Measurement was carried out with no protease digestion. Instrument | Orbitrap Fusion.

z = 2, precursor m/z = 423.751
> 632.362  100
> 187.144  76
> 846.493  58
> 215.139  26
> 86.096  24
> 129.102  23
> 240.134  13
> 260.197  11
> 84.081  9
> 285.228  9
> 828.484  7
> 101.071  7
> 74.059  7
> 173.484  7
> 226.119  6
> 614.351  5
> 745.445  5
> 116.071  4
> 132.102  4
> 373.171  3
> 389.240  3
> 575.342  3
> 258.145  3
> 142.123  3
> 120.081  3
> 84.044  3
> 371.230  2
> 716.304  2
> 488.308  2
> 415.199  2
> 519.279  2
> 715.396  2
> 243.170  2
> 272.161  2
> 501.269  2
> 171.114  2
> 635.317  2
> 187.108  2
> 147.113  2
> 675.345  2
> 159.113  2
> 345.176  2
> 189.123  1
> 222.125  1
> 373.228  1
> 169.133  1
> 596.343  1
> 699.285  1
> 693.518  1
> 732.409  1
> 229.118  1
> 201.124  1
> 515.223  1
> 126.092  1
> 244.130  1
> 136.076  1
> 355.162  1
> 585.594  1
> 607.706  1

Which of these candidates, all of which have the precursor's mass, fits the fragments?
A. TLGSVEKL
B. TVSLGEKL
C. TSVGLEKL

Option A. Matches (b and y ions) = 11 for A, 7 for B and 7 for C.

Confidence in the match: very high, 99%
Marked peaks: 74.059 [a1] | 84.044 [imm E-H2O] | 84.081 [imm K-NH3] | 86.096 [imm L/I] | 132.102 [y1] | 159.113 [int SV-CO] | 171.114 [int LG] | 187.108 [int SV] | 187.144 [a2] | 201.124 [int VE-CO] | 215.139 [b2] | 226.119 [int GSV-H2O] | 229.118 [int VE] | 240.134 [int EK-H2O] | 243.170 [y2-NH3] | 244.130 [int GSV] | 258.145 [int EK] | 260.197 [y2] | 272.161 [b3] | 371.230 [y3-H2O] | 373.171 [int GSVE] | 373.228 [y7++] | 389.240 [y3] | 488.308 [y4] | 575.342 [y5] | 614.351 [y6-H2O] | 632.362 [y6] | 715.396 [b7] | 745.445 [y7] | 846.493 [parent]